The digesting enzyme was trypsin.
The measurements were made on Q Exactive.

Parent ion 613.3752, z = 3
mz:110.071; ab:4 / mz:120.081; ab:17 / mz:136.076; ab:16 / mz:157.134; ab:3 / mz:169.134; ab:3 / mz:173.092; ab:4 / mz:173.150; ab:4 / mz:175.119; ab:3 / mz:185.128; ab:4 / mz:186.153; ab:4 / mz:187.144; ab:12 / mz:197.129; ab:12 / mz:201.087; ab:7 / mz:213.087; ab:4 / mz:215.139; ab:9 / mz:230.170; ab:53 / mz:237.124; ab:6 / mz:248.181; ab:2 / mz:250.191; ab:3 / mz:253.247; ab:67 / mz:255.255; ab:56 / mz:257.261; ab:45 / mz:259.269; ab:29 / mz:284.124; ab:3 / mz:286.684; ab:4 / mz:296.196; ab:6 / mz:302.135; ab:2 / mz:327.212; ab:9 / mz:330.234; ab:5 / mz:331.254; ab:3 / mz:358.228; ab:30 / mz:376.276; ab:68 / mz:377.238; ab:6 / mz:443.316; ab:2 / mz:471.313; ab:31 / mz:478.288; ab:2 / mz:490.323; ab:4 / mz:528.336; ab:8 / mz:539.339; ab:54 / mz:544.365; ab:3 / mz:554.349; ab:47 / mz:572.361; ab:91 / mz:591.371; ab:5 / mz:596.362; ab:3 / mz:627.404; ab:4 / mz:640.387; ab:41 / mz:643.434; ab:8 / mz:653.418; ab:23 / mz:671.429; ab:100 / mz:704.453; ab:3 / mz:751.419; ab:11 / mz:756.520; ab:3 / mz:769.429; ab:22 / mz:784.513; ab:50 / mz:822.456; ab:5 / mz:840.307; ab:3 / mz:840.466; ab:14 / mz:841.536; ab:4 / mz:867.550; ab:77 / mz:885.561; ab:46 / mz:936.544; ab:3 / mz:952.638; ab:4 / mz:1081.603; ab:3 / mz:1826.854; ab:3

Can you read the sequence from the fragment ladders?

The precursor, m/z 613.3752 with charge state 3+, has neutral mass 1837.104 Da.

Series: y; read from: C-terminus; start: water plus a proton (19.018):
y1 376.276: +357.258 = K(+229.16)
y2 539.339: +163.063 = Y
y3 640.387: +101.048 = T
y4 769.429: +129.042 = E
y5 840.466: +71.037 = A
Spacing between the final y ion and MH+: 997.65 = a gap, not read here

Start at 1.007 (a proton) and follow the b series from the N-terminus:
b1 358.228: +357.221 = Q with the terminal +229.16
b2 471.313: +113.085 = L/I
b3 572.361: +101.048 = T
b4 671.429: +99.068 = V
b5 784.513: +113.084 = L/I
b6 885.561: +101.048 = T

Joining the ladders at b 885.561 and y 840.466: 113.09 = L/I

The assignment is (+229.16)-QLTVLTLAETYK(+229.16), and calculation gives its mass as 1837.097 Da. Telling L from I takes more than these masses.

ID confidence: 0.99
Labelled peaks: 671.429 b4 | 572.361 b3 | 867.550 b6-H2O | 376.276 y1 | 539.339 y2 | 230.170 whole tag | 784.513 b5 | 554.349 b3-H2O | 885.561 b6 | 640.387 y3 | 471.313 b2 | 358.228 b1 | 653.418 b4-H2O | 769.429 y4 | 136.076 Y immonium | 840.466 y5 | 197.129 LT-H2O internal | 187.144 LT-CO internal | 751.419 y4-H2O | 215.139 LT internal | 643.434 a4 | 201.087 AE internal | 330.234 a1 | 822.456 y5-H2O | 173.092 AE-CO internal | 185.128 LA internal | 544.365 a3 | 284.124 AET-H2O internal | 756.520 a5 | 157.134 LA-CO internal | 443.316 a2 | 302.135 AET internal